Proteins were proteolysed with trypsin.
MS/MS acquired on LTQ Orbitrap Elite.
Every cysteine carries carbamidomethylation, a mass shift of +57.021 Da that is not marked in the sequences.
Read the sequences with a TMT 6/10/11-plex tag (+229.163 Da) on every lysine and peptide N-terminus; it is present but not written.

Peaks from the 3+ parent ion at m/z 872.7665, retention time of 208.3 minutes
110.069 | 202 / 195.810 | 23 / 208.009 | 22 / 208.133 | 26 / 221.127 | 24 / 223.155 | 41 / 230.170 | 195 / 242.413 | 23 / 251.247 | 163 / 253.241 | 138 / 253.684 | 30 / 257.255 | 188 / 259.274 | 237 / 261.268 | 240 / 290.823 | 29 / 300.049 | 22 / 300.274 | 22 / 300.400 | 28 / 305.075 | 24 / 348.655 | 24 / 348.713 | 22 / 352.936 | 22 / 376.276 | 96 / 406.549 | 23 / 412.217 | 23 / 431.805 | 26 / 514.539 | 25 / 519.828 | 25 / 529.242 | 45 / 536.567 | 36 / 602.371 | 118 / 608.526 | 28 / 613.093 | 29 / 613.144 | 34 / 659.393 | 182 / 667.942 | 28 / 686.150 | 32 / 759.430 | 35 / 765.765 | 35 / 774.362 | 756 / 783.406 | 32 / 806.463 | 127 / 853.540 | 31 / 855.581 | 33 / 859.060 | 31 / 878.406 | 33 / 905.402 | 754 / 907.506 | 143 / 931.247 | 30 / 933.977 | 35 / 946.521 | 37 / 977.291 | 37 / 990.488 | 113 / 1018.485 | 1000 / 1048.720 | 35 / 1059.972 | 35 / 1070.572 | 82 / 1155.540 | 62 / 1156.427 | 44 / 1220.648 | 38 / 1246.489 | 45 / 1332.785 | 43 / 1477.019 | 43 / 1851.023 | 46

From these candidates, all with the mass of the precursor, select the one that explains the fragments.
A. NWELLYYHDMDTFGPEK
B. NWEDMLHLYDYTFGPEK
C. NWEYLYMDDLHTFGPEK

(B)
The number of matched b and y ions is 5 for A, 10 for B and 5 for C.

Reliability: 0.99
Marked peaks: 376.276 = y1 +K | 602.371 = y3 +PE | 659.393 = y4 +G | 806.463 = y5 +F | 907.506 = y6 +T | 1070.572 = y7 +Y | 774.362 = b4 | 905.402 = b5 +M | 1018.485 = b6 +L | 1155.540 = b7 +H | 990.488 = a6 | 529.242 = int(HLYD) | 110.069 = imm(H) | 230.170 = whole tag